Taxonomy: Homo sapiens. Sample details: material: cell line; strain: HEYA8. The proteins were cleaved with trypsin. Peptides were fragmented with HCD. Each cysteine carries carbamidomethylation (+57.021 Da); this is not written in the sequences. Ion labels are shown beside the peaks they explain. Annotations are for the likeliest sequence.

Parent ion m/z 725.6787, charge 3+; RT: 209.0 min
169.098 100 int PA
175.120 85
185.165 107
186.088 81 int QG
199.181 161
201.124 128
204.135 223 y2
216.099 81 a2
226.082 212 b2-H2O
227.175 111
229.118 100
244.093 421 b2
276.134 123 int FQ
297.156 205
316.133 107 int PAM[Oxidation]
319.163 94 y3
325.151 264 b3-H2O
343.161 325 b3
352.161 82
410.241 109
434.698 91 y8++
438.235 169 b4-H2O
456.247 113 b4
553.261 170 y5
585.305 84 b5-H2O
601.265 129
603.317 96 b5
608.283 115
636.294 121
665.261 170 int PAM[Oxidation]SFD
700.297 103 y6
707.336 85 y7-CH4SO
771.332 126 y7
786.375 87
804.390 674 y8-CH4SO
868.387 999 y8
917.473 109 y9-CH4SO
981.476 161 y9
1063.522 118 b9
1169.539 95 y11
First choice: ENVIFFQQGMLPAM[Oxidation]SFDGK - 99%
Chemical formula: C98H147N23O29S2 | Error: -1.6 ppm | Share of listed intensity explained: 78% | Bonds covered: 13 of 18 | Protein: UDP-N-acetylhexosamine pyrophosphorylase (UAP1, Q16222) | Species: Homo sapiens | Observed mass: 2174.014 Da | Order not shown by the fragments: E1-N2, F6-Q8, S15-F16, G18-K19